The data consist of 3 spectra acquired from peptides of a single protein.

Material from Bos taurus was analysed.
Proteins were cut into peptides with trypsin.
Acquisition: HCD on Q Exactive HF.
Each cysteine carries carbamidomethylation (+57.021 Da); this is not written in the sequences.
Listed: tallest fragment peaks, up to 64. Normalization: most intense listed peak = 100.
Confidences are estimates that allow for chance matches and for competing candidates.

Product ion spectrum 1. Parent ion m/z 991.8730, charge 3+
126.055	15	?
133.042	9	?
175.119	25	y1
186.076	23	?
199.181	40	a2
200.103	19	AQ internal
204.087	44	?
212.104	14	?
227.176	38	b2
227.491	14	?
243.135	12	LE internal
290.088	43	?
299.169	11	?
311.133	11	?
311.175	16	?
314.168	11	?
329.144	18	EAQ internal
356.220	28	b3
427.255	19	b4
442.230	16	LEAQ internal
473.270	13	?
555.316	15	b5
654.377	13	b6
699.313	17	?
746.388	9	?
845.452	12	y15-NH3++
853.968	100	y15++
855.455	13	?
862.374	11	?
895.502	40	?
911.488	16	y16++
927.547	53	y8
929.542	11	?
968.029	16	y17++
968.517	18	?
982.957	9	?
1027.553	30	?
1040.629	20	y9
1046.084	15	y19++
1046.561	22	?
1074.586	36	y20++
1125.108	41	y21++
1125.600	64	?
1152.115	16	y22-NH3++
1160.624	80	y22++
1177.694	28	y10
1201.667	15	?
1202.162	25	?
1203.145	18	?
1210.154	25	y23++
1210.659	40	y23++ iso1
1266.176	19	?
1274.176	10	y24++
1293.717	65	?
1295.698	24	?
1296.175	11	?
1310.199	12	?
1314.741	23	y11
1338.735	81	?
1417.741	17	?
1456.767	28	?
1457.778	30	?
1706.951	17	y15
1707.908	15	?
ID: LLEAQVATGGVIDPTGHHHLPMLVALQR
Conf.: 0.99

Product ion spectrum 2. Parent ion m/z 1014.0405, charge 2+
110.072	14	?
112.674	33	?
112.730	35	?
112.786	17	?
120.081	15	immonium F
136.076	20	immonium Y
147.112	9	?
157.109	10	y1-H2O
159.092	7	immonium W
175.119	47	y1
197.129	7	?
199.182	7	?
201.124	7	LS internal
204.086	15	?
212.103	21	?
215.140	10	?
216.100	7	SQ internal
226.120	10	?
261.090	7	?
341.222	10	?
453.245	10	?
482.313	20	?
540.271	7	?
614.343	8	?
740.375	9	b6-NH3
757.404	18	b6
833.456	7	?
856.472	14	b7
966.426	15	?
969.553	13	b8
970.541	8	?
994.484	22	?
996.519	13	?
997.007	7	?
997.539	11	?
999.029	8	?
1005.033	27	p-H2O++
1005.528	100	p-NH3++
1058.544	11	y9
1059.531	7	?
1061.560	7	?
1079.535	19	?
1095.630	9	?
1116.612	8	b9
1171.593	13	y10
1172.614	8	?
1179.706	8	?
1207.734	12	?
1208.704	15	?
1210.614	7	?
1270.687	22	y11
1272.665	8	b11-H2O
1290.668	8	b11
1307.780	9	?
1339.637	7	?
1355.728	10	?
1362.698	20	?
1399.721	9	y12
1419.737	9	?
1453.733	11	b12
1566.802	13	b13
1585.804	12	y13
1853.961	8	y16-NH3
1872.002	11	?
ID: RVSVWEVLFSSYLSQAR
Conf.: 0.99

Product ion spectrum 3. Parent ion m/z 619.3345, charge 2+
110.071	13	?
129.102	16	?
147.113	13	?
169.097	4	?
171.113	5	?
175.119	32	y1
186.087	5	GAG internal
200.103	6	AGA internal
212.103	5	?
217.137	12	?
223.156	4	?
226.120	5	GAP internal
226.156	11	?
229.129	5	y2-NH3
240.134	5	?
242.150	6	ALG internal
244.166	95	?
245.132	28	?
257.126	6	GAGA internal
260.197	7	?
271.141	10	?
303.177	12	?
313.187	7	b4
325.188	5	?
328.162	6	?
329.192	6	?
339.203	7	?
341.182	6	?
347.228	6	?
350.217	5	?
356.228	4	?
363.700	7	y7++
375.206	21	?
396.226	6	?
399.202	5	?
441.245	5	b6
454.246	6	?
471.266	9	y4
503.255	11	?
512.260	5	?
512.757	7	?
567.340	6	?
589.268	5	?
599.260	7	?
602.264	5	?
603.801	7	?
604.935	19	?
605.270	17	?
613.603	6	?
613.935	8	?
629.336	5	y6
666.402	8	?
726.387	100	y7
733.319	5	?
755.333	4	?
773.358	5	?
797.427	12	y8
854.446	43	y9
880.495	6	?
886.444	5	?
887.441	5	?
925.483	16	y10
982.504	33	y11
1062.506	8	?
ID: AALGAGAPSAPQAR
Conf.: 0.99

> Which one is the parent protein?
Epiplakin 1 (EPPK1, A0A3Q1LMV9).